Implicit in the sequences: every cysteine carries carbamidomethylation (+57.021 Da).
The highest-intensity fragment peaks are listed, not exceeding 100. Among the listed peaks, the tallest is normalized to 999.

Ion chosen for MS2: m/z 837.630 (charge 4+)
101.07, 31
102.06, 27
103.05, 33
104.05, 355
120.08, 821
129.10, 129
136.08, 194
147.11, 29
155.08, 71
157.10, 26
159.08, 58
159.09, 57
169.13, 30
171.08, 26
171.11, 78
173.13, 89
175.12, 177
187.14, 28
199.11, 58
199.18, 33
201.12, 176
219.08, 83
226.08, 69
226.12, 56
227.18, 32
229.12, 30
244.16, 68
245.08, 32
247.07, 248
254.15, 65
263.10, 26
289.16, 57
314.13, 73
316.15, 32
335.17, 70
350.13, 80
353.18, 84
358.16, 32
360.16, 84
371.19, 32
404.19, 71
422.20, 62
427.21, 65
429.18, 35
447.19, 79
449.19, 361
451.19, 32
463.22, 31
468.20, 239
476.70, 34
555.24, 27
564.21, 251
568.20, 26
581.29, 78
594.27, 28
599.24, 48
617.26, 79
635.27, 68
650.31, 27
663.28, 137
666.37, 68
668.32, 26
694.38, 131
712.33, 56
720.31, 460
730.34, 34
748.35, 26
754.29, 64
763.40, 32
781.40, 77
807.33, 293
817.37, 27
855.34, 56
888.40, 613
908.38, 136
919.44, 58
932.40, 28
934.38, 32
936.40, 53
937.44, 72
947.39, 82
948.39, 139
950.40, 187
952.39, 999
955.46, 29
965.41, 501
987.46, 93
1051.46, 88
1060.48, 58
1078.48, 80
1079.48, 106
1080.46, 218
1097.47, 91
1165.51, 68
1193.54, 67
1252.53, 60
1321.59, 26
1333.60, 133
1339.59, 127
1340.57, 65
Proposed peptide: MDISSTISDFMSPGPTDLLSSSLGTSGVDCNR
Certainty: 99%
Modified residues: only the fixed ones | Calculated mass: 3346.5003 Da | Intensity explained: 62% | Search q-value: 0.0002
Labelled peaks: 104.05 -> immonium M, 120.08 -> immonium F, 129.10 -> internal GV-CO, 155.08 -> internal PG, 157.10 -> internal GV, 159.08 -> internal GT, 171.11 -> internal LG, 173.13 -> internal IS-CO, 175.12 -> y1, 199.11 -> internal PT, 199.18 -> internal LL-CO, 201.12 -> internal IS, 219.08 -> a2, 227.18 -> internal LL, 229.12 -> internal DI, 247.07 -> b2, 263.10 -> internal DF, 289.16 -> y2, 314.13 -> internal PTD, 316.15 -> internal DIS, 350.13 -> internal SDF, 353.18 -> internal PGPT, 360.16 -> b3, 427.21 -> internal PTDL, 429.18 -> b4-H2O, 447.19 -> b4, 449.19 -> y3, 463.22 -> internal ISDF, 468.20 -> internal PGPTD, 564.21 -> y4, 581.29 -> internal PGPTDL, 617.26 -> b6-H2O, 635.27 -> b6, 663.28 -> y5, 720.31 -> y6, 730.34 -> b7-H2O, 748.35 -> b7, 807.33 -> y7, 817.37 -> b8-H2O, 908.38 -> y8, 932.40 -> b9-H2O, 947.39 -> y9-H2O, 948.39 -> y9-NH3, 950.40 -> b9, 965.41 -> y9, 1060.48 -> y10-H2O, 1078.48 -> y10, 1079.48 -> b10-H2O, 1097.47 -> b10, 1165.51 -> y11, 1252.53 -> y12, 1321.59 -> y13-H2O, 1339.59 -> y13

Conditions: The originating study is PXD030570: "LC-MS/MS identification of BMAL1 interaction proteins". The origin of the sample is Homo sapiens. The peptides result from digestion with trypsin. The spectra come from Q Exactive, and fragmentation was by HCD.